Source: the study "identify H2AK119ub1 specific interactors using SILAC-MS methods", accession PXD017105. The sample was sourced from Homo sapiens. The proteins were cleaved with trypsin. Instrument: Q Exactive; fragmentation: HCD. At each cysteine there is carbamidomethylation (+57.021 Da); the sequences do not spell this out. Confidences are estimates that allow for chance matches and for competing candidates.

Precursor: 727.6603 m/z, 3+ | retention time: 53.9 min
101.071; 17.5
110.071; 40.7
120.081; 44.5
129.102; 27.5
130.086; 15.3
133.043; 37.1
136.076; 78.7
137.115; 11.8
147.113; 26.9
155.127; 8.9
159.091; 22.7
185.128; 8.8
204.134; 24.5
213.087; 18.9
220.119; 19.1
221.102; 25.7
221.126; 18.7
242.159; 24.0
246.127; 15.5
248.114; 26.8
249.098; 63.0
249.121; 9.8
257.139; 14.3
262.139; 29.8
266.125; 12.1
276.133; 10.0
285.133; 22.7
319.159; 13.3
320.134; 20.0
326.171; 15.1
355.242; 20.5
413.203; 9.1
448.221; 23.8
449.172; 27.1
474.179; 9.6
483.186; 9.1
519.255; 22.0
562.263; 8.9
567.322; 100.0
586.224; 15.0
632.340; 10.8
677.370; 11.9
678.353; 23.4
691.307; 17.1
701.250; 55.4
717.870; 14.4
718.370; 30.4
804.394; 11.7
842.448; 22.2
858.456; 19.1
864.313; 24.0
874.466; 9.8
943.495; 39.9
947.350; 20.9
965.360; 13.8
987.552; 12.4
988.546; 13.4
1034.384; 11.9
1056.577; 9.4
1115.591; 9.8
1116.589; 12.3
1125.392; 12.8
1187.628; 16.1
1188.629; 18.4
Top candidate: HFDGEDYTCITFQPDLSK[+8.0142]
Assignment confidence: secure, 99%
PTMs: a heavy SILAC label on K18; Monoisotopic mass: 2179.9612 Da; Error: -1.0 ppm; Matched intensity: 55%; Cleavages seen: 12 of 17; From protein: DNA topoisomerase 2-beta (TOP2B, Q02880); Location: 229-246; Protein's organism: Homo sapiens; Measured neutral mass: 2179.959 Da; Stretches of unproven order: H1-F2, D3-E5, F12-Q13, P14-D15
What each peak is:
m/z 155.127: y1
m/z 242.159: y2
m/z 355.242: y3
m/z 567.322: y5
m/z 842.448: y7
m/z 943.495: y8
m/z 1056.577: y9
m/z 285.133: b2
m/z 586.224: b5
m/z 701.250: b6
m/z 864.313: b7
m/z 965.360: b8
m/z 483.186: b8^2+
m/z 1125.392: b9
m/z 137.115: y1-H2O
m/z 677.370: y6-H2O
m/z 678.353: y6-NH3
m/z 947.350: b8-H2O
m/z 474.179: b8-H2O^2+
m/z 257.139: a2
m/z 213.087: int PD
m/z 221.126: int TF-CO
m/z 249.121: int TF
m/z 276.133: int FQ
m/z 326.171: int PDL
m/z 413.203: int PDLS
m/z 101.071: immonium Q
m/z 110.071: immonium H
m/z 120.081: immonium F
m/z 133.043: immonium C(cam)
m/z 136.076: immonium Y